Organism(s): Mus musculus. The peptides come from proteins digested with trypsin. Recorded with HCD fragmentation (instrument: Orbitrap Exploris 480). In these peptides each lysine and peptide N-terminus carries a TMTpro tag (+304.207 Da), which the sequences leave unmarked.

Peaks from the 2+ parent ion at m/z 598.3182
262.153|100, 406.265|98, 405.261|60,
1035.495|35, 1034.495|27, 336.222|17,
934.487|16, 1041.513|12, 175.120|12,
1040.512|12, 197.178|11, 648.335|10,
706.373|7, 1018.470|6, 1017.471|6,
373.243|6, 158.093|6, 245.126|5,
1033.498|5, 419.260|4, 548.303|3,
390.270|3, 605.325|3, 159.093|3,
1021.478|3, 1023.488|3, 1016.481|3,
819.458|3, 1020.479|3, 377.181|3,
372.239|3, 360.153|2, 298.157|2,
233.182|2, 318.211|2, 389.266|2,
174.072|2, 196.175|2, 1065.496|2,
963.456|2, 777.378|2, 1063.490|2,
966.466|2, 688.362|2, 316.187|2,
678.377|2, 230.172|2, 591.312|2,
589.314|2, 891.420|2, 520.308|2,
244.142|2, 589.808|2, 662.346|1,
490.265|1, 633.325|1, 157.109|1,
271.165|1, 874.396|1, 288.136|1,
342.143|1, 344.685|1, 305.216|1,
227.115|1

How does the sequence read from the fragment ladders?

The precursor appears at m/z 598.3182 with charge 2+; its neutral mass is 1194.622 Da.

y ions, from the C-terminus, starting at water plus a proton (19.018):
y1 175.120: +156.102 = R
y2 262.153: +87.033 = S
y3 377.181: +115.028 = D
y4 490.265: +113.084 = L/I
y5 591.312: +101.047 = T
y6 648.335: +57.023 = G
y7 777.378: +129.043 = E
Gap between the last y ion and the whole peptide (MH+): 418.25 = N with the terminal +304.21

b-ion ladder, read starting at the N-terminus, from a single proton (1.007):
b1 419.260: +418.253 = N with the terminal +304.21
b2 548.303: +129.043 = E
b3 605.325: +57.022 = G
b4 706.373: +101.048 = T
b5 819.458: +113.085 = L/I
b6 934.487: +115.029 = D
Taking water and the last b ion from MH+ leaves 243.13 = a gap that fits R + S (order open)

Calculated mass 1194.617 Da; matched peptide NEGTLDSR. These steps cannot tell L from I.

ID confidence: 99%
Peak labels:
mz,ion
262.153,y2
934.487,b6
175.120,y1
648.335,y6
706.373,b4
158.093,y1-NH3
245.126,y2-NH3
419.260,b1
548.303,b2
605.325,b3
819.458,b5
377.181,y3
360.153,y3-NH3
777.378,y7
688.362,b4-H2O
678.377,a4
591.312,y5
589.314,precursor-H2O^2
520.308,a2
244.142,y2-H2O
589.808,precursor-NH3^2
490.265,y4
157.109,y1-H2O
305.216,intact tag